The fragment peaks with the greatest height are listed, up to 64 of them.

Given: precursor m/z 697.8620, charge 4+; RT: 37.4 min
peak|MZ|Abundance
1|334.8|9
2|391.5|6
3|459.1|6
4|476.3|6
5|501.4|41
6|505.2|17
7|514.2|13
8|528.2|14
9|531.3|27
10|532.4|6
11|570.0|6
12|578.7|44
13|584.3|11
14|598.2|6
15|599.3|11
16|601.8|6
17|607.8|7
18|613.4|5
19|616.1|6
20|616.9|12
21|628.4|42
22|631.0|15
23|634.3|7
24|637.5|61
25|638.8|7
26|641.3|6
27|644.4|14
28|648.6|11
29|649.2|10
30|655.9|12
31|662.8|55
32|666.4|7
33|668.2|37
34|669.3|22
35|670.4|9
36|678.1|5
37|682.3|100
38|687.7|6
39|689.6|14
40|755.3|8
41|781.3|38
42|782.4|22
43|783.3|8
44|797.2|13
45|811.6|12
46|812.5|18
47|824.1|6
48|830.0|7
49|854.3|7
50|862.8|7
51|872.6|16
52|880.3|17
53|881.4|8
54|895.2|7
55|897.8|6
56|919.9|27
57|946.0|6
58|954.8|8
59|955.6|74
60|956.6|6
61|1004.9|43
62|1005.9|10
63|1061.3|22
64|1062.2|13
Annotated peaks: y4 (531.3), y5 +H (668.2), y5²⁺ (334.8), y6 +I (781.3), y7 +V (880.3), b14²⁺ (919.9), b15²⁺ +A (954.8), b16²⁺ +V (1004.9), b17²⁺ +I (1061.3), y17³⁺ or b10²⁺ (682.3), y4 M+1 (532.4), y6 M+1 (782.4), y7 M+1 (881.4)
Top candidate: (+229.16)-QVSLSDRESMPYTNAVIHEVQR
Estimated probability: 0.99
Competing matches: none found
Formula: C116[13C]4H195N34[15N]O39S
Explained intensity: 33%
Bonds covered: 5 of 21
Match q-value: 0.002
Source protein: Cytochrome P450 2J5 (Cyp2j5, O54749)
Organism: Mus musculus
Measured neutral mass: 2787.419 Da
Order taken from the database: Q1-N14, E19-R22

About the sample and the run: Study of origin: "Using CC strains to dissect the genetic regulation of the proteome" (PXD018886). organism=Mus musculus. Liver proteomes from male and female mice of 58 Collaborative Cross inbred strains were profiled to study genetic and sex regulation of protein abundance and map protein QTLs. Samples were multiplexed in twelve TMT11plex sets with a pooled reference channel, each fractionated before LC-MS/MS. Sample details: material: liver; strain: Collaborative Cross inbred strains (mixed); mixed: 10 Collaborative Cross mice of both sexes plus pooled reference channel. Digestion of the proteins employed trypsin. Fragmentation was carried out by CID, with Orbitrap Fusion Lumos as the instrument. Fragment m/z values are accurate only to about 0.5.